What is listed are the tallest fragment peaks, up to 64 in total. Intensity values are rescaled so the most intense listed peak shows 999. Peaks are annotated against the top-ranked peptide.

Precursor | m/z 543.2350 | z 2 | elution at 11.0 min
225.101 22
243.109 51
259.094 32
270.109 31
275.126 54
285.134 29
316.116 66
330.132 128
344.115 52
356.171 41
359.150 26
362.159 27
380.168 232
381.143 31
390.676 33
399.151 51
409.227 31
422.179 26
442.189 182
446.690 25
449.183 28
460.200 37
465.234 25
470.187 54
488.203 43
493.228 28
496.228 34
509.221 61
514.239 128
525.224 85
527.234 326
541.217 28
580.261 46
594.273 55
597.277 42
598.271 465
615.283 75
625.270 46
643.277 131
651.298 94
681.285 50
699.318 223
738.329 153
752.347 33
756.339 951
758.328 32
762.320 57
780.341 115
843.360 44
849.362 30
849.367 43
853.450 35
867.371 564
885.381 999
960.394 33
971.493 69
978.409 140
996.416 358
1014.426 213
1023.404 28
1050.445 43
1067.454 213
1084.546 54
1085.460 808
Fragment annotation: 243.109 [y_2] | 380.168 [y_3] | 527.234 [y_4] | 598.271 [y_5] | 699.318 [y_6] | 756.339 [y_7] | 885.381 [y_8] | 1014.426 [y_9] | 330.132 [b_3] | 488.203 [b_5] | 843.360 [b_8] | 422.179 [b_8++] | 225.101 [y_2-H2O] | 362.159 [y_3-H2O] | 509.221 [y_4-H2O] | 580.261 [y_5-H2O] | 738.329 [y_7-H2O] | 867.371 [y_8-H2O] | 996.416 [y_9-H2O] | 470.187 [b_5-H2O] | 541.217 [b_6-H2O] | 460.200 [a_5] | 1085.460 [precursor] | 275.126 [int. HH] | 285.134 [int. FH] | 356.171 [int. AFH] | 493.228 [int. AFHH]
Proposed peptide: AEEGTAFHHS [0.99]
Mass error: -1.8 ppm
Backbone bonds with an ion: 8 of 9
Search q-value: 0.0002
Protein: Glutamate decarboxylase (Amuc_0372, B2UN99)
Position in protein: 457-466
Taxon: Akkermansia muciniphila
Observed mass: 1084.455 Da
Order taken from the database: H9-S10

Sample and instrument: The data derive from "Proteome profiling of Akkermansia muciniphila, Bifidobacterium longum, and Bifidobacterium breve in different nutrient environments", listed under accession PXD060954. The sample was prepared from Akkermansia muciniphila ATCC BAA-835. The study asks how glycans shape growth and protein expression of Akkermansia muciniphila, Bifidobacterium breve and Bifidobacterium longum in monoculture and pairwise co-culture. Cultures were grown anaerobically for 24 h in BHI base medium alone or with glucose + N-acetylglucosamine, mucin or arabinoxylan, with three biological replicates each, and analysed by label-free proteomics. Experimental condition: strain: ATCC BAA-835; treatment: monoculture; medium: BHI base medium; material: cell pellet; time: 24 h. Peptides were produced with trypsin as the protease. Run on timsTOF Pro.